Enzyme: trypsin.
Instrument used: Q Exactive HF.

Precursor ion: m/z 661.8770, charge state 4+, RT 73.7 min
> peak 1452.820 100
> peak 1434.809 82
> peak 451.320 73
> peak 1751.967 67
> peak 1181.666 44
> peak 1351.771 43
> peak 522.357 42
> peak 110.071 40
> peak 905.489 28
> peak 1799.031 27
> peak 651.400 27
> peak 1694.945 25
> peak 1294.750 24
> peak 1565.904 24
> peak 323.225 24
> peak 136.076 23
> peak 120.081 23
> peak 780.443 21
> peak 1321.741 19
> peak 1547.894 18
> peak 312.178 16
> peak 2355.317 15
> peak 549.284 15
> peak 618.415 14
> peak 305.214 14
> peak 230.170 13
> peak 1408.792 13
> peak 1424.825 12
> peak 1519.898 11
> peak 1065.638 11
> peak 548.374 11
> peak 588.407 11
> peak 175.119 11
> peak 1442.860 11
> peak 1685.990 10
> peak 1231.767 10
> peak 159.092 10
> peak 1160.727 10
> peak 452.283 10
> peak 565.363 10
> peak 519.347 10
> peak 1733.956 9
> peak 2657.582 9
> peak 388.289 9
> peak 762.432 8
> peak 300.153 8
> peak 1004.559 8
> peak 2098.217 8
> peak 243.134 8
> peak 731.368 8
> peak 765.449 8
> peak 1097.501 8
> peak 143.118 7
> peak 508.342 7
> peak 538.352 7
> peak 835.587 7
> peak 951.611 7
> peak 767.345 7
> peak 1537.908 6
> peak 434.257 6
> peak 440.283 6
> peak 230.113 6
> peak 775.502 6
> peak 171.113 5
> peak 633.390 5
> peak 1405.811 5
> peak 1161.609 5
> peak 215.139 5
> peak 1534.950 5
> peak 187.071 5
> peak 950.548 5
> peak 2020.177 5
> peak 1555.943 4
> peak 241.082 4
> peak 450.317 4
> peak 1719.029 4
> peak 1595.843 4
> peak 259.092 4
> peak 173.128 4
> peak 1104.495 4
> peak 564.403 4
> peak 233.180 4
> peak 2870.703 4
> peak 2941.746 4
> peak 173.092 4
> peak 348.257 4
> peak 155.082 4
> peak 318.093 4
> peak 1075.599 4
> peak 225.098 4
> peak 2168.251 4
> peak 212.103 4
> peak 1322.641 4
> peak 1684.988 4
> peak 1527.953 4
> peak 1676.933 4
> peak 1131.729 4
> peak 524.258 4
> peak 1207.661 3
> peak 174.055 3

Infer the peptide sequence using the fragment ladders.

Precursor m/z = 661.8770, charge = 4+, neutral mass = 2643.479 Da.

y fragments, read from the C-terminus, starting with one water and one proton (19.018):
y1 451.320: +432.302 = K(+304.21)
y2 522.357: +71.037 = A
y3 651.400: +129.043 = E
y4 780.443: +129.043 = E
y6 950.548: +170.105 = a gap consistent with A + V, or G + L/I
Mass difference, last y ion to MH+: 1693.94 = a gap (residues unknown)

The b ladder begins at 1.007 (a proton) and is read from the N-terminus:
b 951.611: +950.604 = a gap (residues unknown)
b 1181.666: +230.055 = tentatively D + D
b 1294.750: +113.084 = L/I
b 1351.771: +57.021 = G
b 1452.820: +101.049 = T
b 1565.904: +113.084 = L/I
b 1694.945: +129.041 = E
b 1751.967: +57.022 = G

Joining the ladders at b 1751.967 and y 780.443: 113.08 = L/I

Result: {950.604}{230.055}LGTLEGLEEAK[TMTpro], incomplete where a mass is shown. I and L are not distinguished.

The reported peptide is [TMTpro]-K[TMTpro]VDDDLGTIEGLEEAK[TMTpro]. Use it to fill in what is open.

950.604: [TMTpro]-K[TMTpro]VD, 950.605 by calculation
230.055: DD, 230.054 by calculation
Its calculated mass is 2643.479 Da, and the precursor gives 2643.479.

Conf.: 99%
Marked peaks: LG-CO internal 143.118, LG internal 171.113, EG internal 187.071, TI internal 215.139, EE-H2O internal 241.082, IE internal 243.134, EE internal 259.092, IEG internal 300.153, cleaved tag 305.214, y1 451.320, y2 522.357, y3-H2O 633.390, y3 651.400, y4-H2O 762.432, y4 780.443, y6 950.548, b3 951.611, b5 1181.666, b6 1294.750, b7 1351.771, a8 1424.825, b8-H2O 1434.809, b8 1452.820, a9 1537.908, b9-H2O 1547.894, b9 1565.904, b10-H2O 1676.933, b10 1694.945, b11-H2O 1733.956, b11 1751.967